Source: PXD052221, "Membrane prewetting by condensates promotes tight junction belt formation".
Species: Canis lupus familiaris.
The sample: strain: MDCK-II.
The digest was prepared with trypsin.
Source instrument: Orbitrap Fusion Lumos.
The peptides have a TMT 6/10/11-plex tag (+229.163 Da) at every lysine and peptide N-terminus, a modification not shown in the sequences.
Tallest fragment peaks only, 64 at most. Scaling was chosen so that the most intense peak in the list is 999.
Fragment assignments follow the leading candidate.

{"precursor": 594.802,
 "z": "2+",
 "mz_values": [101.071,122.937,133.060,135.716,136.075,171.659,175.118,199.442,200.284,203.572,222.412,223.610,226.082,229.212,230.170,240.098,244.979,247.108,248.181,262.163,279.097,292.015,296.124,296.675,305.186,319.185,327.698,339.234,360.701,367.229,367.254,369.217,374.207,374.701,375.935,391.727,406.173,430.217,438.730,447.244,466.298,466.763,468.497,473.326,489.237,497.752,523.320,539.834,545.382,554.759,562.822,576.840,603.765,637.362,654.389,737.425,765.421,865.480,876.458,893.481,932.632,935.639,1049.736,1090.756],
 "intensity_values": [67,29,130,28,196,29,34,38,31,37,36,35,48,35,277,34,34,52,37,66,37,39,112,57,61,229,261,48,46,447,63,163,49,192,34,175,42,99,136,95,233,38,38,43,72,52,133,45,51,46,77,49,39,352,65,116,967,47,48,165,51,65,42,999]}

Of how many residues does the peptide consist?
8 residues.

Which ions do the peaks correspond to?
101.071	immonium Q
133.060	y1
136.075	immonium Y
230.170	intact tag
279.097	y2-NH3
296.124	y2
319.185	b4++
339.234	a1
367.229	b1
374.207	b5-H2O++
374.701	b5-NH3++
406.173	y3-H2O
438.730	b6-NH3++
447.244	b6++
466.298	b2
523.320	b3
637.362	b4
737.425	a5
765.421	b5
865.480	a6
876.458	b6-NH3
893.481	b6

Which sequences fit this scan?
HVGNQQYN
Reliability: 0.99

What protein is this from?
Filamin B (FLNB, A0A8C0PEU4), residues 2594 to 2601.